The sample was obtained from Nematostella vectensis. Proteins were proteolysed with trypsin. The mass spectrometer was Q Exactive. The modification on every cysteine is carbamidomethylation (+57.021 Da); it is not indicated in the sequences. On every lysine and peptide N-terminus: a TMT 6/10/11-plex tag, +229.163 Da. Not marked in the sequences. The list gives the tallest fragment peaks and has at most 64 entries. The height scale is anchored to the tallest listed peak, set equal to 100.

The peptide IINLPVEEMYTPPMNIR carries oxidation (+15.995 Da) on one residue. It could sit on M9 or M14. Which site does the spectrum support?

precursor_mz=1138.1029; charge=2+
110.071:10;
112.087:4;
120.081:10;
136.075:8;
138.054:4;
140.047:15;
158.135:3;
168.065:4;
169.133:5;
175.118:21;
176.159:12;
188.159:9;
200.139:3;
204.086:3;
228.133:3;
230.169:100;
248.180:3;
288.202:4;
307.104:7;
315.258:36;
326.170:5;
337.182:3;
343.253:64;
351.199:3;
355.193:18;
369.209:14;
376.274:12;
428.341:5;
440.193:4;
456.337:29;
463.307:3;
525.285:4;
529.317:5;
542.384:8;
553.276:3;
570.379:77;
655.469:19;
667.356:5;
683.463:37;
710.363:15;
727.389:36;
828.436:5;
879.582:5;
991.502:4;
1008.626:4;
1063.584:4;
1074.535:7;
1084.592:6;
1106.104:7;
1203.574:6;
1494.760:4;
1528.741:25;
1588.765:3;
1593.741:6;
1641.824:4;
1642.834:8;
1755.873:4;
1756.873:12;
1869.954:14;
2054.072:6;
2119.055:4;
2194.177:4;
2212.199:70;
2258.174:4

Agreement with y6 at 727.389, y7 at 828.436 and y8 at 991.502 is found for M9 but not for M14. The modified residue is M9: IINLPVEEM(+15.99)YTPPMNIR.

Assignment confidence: confident
Peak annotations:
  112.087 imm R-NH3
  136.075 imm Y
  175.118 y1
  200.139 int(IN-CO)
  228.133 int(IN)
  230.169 cleaved tag
  288.202 y2
  315.258 a1
  326.170 int(PVE)
  343.253 b1
  428.341 a2
  440.193 int(PPMN)
  456.337 b2
  542.384 a3
  553.276 int(PPMNI)
  570.379 b3
  655.469 a4
  683.463 b4
  710.363 y6-NH3
  727.389 y6
  828.436 y7
  879.582 b6
  991.502 y8
  1008.626 b7
  1074.535 y9-CH4SO
  1106.104 p-CH4SO^2+
  1203.574 y10-CH4SO
  1528.741 y13-CH4SO
  1641.824 y14-CH4SO
  1755.873 y15-CH4SO